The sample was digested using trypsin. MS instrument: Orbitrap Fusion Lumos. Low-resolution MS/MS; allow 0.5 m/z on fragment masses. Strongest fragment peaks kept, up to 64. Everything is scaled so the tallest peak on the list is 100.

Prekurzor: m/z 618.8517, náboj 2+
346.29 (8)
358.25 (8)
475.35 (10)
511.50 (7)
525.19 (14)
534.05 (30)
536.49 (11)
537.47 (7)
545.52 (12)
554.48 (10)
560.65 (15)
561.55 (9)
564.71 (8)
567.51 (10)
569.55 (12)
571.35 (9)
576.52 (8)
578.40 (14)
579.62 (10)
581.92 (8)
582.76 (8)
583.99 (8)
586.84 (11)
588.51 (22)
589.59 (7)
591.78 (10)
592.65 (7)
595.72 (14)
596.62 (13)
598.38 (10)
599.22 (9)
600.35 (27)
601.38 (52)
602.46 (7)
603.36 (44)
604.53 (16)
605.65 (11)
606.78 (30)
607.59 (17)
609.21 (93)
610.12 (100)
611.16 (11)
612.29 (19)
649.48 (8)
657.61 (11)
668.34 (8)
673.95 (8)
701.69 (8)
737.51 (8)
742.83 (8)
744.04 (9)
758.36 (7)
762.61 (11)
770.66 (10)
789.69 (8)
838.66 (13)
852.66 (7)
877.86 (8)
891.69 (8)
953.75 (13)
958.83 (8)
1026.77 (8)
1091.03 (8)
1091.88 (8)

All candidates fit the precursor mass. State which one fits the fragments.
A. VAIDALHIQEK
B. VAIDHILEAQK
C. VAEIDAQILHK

The answer is B, VAIDHILEAQK. Count the b and y ions that match: 6 for A, 14 for B and 6 for C.

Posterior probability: 99%
Fragment ions:
346.29 → y3
475.35 → y4
534.05 → y9++
536.49 → b5
569.55 → y10++
588.51 → y5
589.59 → y5 isotope
610.12 → p-H2O++
649.48 → b6
701.69 → y6
762.61 → b7
838.66 → y7
891.69 → b8
953.75 → y8